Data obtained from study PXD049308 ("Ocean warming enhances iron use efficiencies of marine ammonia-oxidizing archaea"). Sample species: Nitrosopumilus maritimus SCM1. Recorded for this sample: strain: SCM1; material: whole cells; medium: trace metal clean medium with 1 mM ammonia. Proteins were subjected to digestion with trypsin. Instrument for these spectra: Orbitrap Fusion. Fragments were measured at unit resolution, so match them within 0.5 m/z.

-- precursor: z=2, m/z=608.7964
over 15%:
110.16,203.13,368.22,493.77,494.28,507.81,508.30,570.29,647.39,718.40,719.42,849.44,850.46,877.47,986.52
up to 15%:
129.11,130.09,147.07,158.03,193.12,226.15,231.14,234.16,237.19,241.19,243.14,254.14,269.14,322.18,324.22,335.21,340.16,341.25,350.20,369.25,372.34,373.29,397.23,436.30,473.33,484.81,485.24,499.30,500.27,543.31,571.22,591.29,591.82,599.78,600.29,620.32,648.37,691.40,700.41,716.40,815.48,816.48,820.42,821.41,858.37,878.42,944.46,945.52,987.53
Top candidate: MVHMAPNTTSK (confidence 99%)
Mods: none
Formula: C50H85N15O16S2
Mass error: +3.5 ppm
Explained intensity: 62%
Source protein: FeS assembly protein SufB (Nmar_0495, A9A1A5)
Residues: 332-342
Measured neutral mass: 1215.578 Da
Ions assigned:
110.16	imm H
129.11	y1-H2O
147.07	y1
203.13	a2
231.14	b2
234.16	y2
324.22	y6++
335.21	y3
340.16	a3
350.20	b3-H2O
368.22	b3
369.25	b3 iso1
436.30	y4
493.77	y9++
499.30	b4
500.27	b4 iso1
543.31	y10++
570.29	b5
571.22	b5 iso1
599.78	precursor-H2O++
647.39	y6
648.37	y6 iso1
700.41	y7-H2O
718.40	y7
719.42	y7 iso1
849.44	y8
850.46	y8 iso1
986.52	y9
987.53	y9 iso1